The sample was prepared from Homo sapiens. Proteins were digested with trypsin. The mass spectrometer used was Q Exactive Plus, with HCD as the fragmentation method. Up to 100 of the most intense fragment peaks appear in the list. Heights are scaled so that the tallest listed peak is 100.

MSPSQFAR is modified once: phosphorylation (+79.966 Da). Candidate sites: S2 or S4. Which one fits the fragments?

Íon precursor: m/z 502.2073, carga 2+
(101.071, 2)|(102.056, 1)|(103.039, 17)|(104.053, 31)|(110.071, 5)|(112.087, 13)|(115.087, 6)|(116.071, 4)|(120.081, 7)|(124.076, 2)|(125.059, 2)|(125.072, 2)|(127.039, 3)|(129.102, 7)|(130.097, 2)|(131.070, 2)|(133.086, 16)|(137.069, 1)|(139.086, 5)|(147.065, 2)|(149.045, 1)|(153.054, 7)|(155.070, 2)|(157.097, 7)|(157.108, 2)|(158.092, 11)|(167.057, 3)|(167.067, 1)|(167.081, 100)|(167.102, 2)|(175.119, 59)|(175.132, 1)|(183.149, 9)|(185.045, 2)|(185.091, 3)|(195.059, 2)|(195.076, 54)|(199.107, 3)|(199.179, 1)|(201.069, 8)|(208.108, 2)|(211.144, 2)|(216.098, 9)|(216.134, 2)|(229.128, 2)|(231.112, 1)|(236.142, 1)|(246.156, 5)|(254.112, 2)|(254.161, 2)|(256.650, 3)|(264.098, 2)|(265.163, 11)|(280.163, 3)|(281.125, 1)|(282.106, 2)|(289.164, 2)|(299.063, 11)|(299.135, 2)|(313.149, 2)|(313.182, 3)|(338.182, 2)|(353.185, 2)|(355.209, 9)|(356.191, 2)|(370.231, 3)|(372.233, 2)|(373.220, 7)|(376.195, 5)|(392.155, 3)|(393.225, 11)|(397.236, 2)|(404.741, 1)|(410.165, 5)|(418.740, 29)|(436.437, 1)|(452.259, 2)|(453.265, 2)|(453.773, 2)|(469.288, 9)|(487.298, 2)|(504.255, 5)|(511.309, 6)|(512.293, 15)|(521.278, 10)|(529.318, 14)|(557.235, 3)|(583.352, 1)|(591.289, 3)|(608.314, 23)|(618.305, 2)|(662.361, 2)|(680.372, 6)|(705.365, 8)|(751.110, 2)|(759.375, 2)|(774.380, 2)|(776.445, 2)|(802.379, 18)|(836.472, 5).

The site turns out to be S2: MS[+79.9663]PSQFAR. The signal assigned to y6²⁺ at 353.185, y5 at 608.314 and y6 at 705.365 is compatible with S2 and not with S4.

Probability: 99%
Fragment matches: imm Q = 101.071 | imm M = 104.053 | imm R-NH3 = 112.087 | imm F = 120.081 | y1-H2O = 157.108 | y1-NH3 = 158.092 | y1 = 175.119 | b2-H3PO4 = 201.069 | y2-NH3 = 229.128 | y2 = 246.156 | int(PSQ) = 313.149 | y6²⁺ = 353.185 | y3-NH3 = 376.195 | y3 = 393.225 | y4-NH3 = 504.255 | y4 = 521.278 | y5-NH3 = 591.289 | y5 = 608.314 | y6 = 705.365 | y7-H3PO4 = 774.380